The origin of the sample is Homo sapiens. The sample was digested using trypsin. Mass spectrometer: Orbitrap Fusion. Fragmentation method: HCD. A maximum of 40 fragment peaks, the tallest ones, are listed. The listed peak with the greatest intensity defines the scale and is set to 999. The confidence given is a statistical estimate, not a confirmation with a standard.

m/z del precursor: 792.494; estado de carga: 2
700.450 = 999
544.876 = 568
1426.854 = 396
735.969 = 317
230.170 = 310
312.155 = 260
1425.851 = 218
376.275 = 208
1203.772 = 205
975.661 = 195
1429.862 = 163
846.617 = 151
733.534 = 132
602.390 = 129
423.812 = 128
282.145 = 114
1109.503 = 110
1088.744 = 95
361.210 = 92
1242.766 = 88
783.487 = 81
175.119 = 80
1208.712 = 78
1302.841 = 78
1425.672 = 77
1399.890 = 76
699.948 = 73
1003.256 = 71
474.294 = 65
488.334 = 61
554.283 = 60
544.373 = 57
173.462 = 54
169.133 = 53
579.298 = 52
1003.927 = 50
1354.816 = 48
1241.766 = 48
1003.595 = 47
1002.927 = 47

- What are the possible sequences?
  1. [Acetyl]-AAPVDLELK[TMT6plex]K[TMT6plex], probability 0.99

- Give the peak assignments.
  700.450	y8^2
544.876	y5^2
735.969	y9^2
230.170	whole tag
312.155	PVD internal
376.275	y1
1203.772	y6
975.661	y4
846.617	y3
733.534	y2
602.390	y6^2
282.145	b3
1088.744	y5
783.487	p-18^2
1208.712	b9
1302.841	y7
1399.890	y8
554.283	PVDLE internal

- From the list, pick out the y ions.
  y1, y2, y3, y4, y5, y6, y7, y8 and y9.

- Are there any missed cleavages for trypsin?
  missed=1; after K9.

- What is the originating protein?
  Prefoldin subunit 1 (PFDN1, O60925), residues 2 to 11.